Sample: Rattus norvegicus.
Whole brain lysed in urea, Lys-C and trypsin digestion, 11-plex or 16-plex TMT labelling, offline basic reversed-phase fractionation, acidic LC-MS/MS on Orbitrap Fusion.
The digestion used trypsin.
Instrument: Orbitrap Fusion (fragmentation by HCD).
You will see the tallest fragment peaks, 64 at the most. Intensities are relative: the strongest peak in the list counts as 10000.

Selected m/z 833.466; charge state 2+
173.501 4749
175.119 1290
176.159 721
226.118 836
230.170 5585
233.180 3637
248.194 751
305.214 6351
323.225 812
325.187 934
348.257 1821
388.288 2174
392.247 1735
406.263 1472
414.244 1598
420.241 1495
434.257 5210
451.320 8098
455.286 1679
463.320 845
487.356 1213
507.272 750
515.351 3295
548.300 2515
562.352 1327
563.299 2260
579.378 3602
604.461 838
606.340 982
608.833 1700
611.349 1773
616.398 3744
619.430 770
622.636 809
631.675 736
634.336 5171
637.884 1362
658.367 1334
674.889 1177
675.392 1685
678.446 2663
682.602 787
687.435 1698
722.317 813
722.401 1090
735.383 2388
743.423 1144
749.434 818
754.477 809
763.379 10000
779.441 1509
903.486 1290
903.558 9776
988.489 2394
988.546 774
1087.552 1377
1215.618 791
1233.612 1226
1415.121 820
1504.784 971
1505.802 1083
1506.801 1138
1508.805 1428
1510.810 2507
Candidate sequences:
* (+304.21)-EEAEPQVQK(+304.21), probability 0.99
Mods: a TMTpro tag on the N-terminus and a TMTpro tag on K9
Molecular formula: C60[13C]14H122N14[15N]4O24
Intensity explained: 47%
Precursor neutral mass: 1664.917 Da
Fragment matches:
| m/z | ion |
|---|---|
| 305.21 | cleaved tag |
| 325.19 | int(PQV) |
| 406.26 | a(1) |
| 434.26 | b(1) |
| 451.32 | y(1) |
| 562.35 | y(2)-17 |
| 563.30 | b(2) |
| 579.38 | y(2) |
| 606.34 | a(3) |
| 634.34 | b(3) |
| 678.45 | y(3) |
| 735.38 | a(4) |
| 763.38 | b(4) |
| 903.56 | y(5) |
| 988.49 | b(6) |
| 1087.55 | b(7) |
| 1215.62 | b(8) |